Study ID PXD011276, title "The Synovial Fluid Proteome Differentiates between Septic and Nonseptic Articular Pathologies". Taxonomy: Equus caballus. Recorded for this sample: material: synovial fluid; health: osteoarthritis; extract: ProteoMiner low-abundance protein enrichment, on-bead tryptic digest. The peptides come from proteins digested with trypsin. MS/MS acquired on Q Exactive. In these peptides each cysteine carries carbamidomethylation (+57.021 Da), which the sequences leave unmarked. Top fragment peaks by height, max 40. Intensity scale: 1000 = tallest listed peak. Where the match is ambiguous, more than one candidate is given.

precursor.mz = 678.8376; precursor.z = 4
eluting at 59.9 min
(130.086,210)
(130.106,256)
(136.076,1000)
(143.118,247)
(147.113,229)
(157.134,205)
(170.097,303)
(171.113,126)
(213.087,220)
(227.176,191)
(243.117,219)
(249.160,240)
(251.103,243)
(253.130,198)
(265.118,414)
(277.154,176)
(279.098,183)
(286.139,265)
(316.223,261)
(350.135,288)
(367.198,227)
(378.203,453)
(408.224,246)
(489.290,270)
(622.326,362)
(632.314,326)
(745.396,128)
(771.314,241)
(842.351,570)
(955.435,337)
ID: DPETEQAALLAVDYINSHIHQGYK
Match confidence: 90%
Modified residues: none; Elemental formula: C120H182N32O40; Share of listed intensity explained: 60%; Bonds covered: 8 of 23; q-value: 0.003; Precursor neutral mass: 2711.321 Da
Assigned peaks: 130.086 y1-NH3 | 136.076 imm. Y | 143.118 int AV-CO | 147.113 y1 | 171.113 int AV | 213.087 b2 | 227.176 int LL | 249.160 int YI-CO | 251.103 int DY-CO | 277.154 int YI | 279.098 int DY | 286.139 int AVD | 367.198 y3 | 632.314 y5 | 745.396 y6 | 771.314 b7 | 842.351 b8 | 955.435 b9